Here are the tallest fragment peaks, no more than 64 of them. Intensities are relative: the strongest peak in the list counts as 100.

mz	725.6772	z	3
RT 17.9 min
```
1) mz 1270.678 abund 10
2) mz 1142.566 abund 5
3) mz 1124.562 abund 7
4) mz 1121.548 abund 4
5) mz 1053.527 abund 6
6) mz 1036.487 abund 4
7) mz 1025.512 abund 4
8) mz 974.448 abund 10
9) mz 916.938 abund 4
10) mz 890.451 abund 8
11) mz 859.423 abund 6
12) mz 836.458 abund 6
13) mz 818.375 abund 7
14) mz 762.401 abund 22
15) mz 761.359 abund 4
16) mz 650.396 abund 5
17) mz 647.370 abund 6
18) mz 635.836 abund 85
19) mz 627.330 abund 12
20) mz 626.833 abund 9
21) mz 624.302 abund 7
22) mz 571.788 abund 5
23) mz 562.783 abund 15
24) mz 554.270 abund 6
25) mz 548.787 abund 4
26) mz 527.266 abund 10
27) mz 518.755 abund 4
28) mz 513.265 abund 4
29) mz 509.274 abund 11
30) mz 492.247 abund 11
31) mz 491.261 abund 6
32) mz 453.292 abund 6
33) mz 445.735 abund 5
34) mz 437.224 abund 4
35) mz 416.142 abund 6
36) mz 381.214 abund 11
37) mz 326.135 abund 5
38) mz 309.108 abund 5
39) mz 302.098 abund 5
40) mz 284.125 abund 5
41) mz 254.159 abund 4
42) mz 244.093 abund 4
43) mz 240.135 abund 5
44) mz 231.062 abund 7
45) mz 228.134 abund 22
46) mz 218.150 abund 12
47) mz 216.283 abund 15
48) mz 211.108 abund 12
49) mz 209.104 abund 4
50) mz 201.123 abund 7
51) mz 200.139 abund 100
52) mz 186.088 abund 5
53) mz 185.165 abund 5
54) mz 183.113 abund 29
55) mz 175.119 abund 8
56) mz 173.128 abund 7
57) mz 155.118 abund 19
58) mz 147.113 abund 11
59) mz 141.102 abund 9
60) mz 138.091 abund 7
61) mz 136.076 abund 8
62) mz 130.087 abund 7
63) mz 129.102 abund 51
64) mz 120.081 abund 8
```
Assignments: 200.139 (a2), 635.836 (y11++), 129.102 (y1-H2O), 228.134 (b2), 218.150 (y2), 627.330 (y11-NH3++), 211.108 (b2-NH3), 509.274 (y4), 147.113 (y1), 492.247 (y4-NH3), 381.214 (y3), 974.448 (y17++), 1270.678 (y11), 626.833 (y11-H2O++), 120.081 (Imm-F), 136.076 (Imm-Y), 201.123 (y2-NH3), 130.087 (y1-NH3), 231.062 (internal-DD), 624.302 (y5), 818.375 (y7), 453.292 (internal-PRAK), 647.370 (internal-PRAKGH), 491.261 (y4-H2O), 859.423 (y15++), 416.142 (internal-DDAN), 186.088 (internal-AN), 326.135 (b3-NH3), 302.098 (internal-DDA), 916.938 (y16++), 244.093 (internal-DQ), 761.359 (y6)
ID: NLDDANFDPRAKGHDQYAK 99%
Elemental formula: C93H139N29O32
Precursor error: -2.0 ppm
Matched intensity: 66%
Backbone bonds with an ion: 11 of 18
Source protein: Uncharacterized protein (AA0117_g6518, A0A177DJJ2)
Protein positions: 83-101

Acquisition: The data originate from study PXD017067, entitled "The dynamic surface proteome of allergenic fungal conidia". The protease here was trypsin. Analysis was carried out on Q Exactive.